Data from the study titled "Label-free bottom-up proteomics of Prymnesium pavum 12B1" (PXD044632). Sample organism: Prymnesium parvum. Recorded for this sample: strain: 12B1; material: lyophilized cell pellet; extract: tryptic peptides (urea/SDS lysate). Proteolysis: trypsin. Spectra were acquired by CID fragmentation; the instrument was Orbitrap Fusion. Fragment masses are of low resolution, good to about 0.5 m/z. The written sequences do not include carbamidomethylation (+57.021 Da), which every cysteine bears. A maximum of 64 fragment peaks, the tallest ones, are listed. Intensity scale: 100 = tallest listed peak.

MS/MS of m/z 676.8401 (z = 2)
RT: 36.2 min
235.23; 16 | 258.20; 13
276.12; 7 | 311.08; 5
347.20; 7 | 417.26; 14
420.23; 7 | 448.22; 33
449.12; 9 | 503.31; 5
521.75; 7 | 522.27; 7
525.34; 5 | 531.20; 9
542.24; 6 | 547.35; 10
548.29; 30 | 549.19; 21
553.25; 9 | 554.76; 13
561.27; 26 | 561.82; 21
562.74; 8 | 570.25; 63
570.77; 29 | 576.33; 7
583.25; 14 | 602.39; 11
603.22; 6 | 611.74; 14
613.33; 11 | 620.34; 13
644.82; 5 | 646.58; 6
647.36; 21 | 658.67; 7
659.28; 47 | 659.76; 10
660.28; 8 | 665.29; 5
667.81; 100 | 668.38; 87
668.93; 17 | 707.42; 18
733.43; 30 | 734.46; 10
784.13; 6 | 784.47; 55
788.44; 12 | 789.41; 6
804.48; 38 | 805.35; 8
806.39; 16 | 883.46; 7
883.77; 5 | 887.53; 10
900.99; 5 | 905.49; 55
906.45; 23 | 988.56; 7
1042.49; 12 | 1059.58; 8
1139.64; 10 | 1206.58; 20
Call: (fo)-NAPHTASVVTAEK 85%
PTMs: formylation on the N-terminus
Theoretical neutral mass: 1351.6732 Da
Precursor mass error: -5.6 ppm
Bond coverage: 10 of 12
Species: Prymnesium parvum
Order not fixed by the main ion series: N1-A2, V9-T10
Fragment matches:
| m/z | ion |
|---|---|
| 276.12 | y2 |
| 347.20 | y3 |
| 547.35 | y5 |
| 733.43 | y7 |
| 804.48 | y8 |
| 905.49 | y9 |
| 1042.49 | y10 |
| 521.75 | y10++ |
| 1139.64 | y11 |
| 570.25 | y11++ |
| 311.08 | b3 |
| 620.34 | b6 |
| 707.42 | b7 |
| 806.39 | b8 |
| 1206.58 | b12 |
| 258.20 | y2-H2O |
| 531.20 | b5-H2O |
| 788.44 | b8-H2O |
| 988.56 | b10-H2O |
| 1059.58 | b11-H2O |
| 420.23 | a4 |
| 448.22 | y4 or b4 |
| 887.53 | y9-H2O or b9-H2O |
| 667.81 | precursor-H2O++ |
| 734.46 | y7 isotope |
| 805.35 | y8 isotope |
| 906.45 | y9 isotope |